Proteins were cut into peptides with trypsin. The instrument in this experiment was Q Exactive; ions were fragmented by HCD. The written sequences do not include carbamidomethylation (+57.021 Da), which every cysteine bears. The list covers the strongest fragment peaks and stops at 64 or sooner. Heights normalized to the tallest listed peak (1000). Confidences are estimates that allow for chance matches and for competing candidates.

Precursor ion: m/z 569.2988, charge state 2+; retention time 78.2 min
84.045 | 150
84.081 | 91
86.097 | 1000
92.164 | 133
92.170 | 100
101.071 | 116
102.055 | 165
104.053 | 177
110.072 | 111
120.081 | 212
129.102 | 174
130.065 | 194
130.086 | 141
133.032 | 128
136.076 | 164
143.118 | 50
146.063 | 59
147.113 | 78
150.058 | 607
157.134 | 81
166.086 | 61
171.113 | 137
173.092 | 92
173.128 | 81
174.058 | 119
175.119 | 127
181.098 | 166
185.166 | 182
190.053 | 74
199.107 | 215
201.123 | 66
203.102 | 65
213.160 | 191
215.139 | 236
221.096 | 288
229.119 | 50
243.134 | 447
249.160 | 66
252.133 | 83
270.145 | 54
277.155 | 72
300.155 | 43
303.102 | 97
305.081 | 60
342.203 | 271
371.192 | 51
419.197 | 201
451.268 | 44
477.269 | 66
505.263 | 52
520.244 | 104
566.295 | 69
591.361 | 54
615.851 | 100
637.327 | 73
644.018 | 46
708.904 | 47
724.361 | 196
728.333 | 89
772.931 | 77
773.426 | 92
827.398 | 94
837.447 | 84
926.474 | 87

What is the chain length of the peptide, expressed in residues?
Its length is 10 residues.

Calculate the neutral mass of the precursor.
1136.583 Da. Working: subtract the proton mass 1.00728 from the m/z, then multiply by 2.

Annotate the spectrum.
84.045	immonium E-H2O
86.097	immonium L/I
102.055	immonium E
104.053	immonium M
136.076	immonium Y
150.058	y1
215.139	a2
221.096	y2
243.134	b2
252.133	PTA-H2O internal
270.145	PTA internal
300.155	TPT internal
342.203	b3
371.192	TPTA internal
419.197	y4
477.269	VLYT internal
505.263	EVLY internal
520.244	y5

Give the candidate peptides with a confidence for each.
- IEVLYTPTAM | 0.99

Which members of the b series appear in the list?
b2 and b3.

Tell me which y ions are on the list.
y1, y2, y4 and y5.

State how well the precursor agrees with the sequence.
The mass error is +3.8 ppm, as the calculated m/z is 569.2967.